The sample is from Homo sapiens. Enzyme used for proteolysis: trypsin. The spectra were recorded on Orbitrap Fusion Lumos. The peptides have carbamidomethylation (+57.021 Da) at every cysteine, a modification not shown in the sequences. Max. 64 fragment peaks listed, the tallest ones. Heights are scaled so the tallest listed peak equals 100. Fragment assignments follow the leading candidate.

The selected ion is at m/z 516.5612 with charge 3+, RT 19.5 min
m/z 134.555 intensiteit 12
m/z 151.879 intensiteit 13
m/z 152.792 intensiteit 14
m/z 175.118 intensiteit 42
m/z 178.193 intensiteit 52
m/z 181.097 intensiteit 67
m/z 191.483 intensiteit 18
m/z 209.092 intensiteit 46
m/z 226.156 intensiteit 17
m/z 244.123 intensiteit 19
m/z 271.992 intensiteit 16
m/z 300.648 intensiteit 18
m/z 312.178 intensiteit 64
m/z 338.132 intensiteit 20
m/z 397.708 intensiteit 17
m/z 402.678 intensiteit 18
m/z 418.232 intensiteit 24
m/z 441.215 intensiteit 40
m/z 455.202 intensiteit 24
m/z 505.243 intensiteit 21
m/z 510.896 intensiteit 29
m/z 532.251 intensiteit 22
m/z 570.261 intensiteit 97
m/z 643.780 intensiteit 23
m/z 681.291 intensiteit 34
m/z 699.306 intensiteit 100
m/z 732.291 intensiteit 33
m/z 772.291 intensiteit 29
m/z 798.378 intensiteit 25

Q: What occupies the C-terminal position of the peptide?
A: R, that is, arginine.

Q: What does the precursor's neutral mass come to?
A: 1546.662 Da, found by subtracting 1.00728 from the m/z and multiplying the difference by 3.

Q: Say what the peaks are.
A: 175.118 = y1+ | 312.178 = y2+ | 441.215 = y3+ | 570.261 = y4+ | 699.306 = y5+ | 798.378 = y6+ | 532.251 = y8++ | 681.291 = y5-H2O+ | 455.202 = y7-NH3++ | 209.092 = b2-H2O+ | 338.132 = b3-H2O+ | 732.291 = b6-H2O+ | 510.896 = prec-NH3+++

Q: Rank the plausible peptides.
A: {"EPEEHQVEEEHR": "very high"}

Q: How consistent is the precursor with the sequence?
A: m/z calculated: 516.5622. Resulting error: -2.0 ppm.

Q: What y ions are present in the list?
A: y1, y2, y3, y4, y5, y6 and y8.

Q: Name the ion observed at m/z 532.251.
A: The peak at m/z 532.251 belongs to y8++, i.e. the last 8 residues (HQVEEEHR), charge 2+.